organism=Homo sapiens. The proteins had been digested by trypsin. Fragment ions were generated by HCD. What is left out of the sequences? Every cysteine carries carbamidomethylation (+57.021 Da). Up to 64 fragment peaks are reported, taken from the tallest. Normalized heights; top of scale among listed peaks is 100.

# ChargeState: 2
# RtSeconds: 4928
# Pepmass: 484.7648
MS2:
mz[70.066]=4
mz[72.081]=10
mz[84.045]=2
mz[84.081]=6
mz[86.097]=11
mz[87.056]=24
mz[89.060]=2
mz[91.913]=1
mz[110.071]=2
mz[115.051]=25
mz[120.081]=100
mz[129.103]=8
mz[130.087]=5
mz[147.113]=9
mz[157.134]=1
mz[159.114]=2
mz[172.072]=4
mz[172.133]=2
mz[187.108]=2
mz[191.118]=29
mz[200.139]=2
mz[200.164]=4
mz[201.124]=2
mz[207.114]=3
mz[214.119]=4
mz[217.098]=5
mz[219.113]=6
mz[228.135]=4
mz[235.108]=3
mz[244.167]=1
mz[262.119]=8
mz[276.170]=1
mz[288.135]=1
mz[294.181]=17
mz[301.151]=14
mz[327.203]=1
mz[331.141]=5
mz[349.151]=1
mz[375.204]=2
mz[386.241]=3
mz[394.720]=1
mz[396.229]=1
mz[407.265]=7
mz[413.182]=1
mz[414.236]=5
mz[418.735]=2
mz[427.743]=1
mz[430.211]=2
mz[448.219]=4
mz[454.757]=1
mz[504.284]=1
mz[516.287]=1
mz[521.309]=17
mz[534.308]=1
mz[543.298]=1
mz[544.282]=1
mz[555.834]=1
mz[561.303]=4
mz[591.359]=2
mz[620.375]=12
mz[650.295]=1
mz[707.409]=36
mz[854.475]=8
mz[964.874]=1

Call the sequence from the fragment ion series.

The precursor at m/z 484.7648, charge 2+, has a neutral mass of 967.515 Da.

y series, C-terminal end first, starting from the mass of water plus a proton (19.018):
y1 147.113: +128.095 = K
y2 294.181: +147.068 = F
y3 407.265: +113.084 = L/I
y4 521.309: +114.044 = N
y5 620.375: +99.066 = V
y6 707.409: +87.034 = S
y7 854.475: +147.066 = F
Delta (MH+ - last y): 114.05 = a mass that would fit N, or G + G

The b ladder begins at 1.007 (a proton) and is read from the N-terminus:
b? 115.051: +114.044 = a mass that would fit N, or G + G
b? 262.119: +147.068 = F
b? 349.151: +87.032 = S
b? 448.219: +99.068 = V

Together the steps give (114.044 Da)FSVNLFK, with each open stretch written as its mass. I and L are not distinguished.

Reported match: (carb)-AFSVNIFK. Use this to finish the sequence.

114.044: (carb)-A, 114.043 by calculation
Whole peptide: calculated 967.513 Da, measured 967.515.

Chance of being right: 99%
Marked peaks: 72.081 imm V, 84.081 imm K-NH3, 86.097 imm L/I, 87.056 a1, 115.051 b1, 120.081 imm F, 129.103 y1-H2O, 130.087 y1-NH3, 147.113 y1, 159.114 int(SV-CO), 187.108 int(SV), 200.139 int(NI-CO), 207.114 int(FS-CO), 214.119 int(VN), 217.098 int(FS-H2O), 228.135 int(NI), 235.108 int(FS), 262.119 b2, 276.170 y2-H2O, 294.181 y2, 301.151 int(SVN), 327.203 int(VNI), 331.141 b3-H2O, 349.151 b3, 375.204 int(NIF), 407.265 y3, 414.236 int(SVNI), 418.735 y7-H2O²⁺, 427.743 y7²⁺, 430.211 b4-H2O, 448.219 b4, 504.284 y4-NH3, 521.309 y4, 620.375 y5, 707.409 y6, 854.475 y7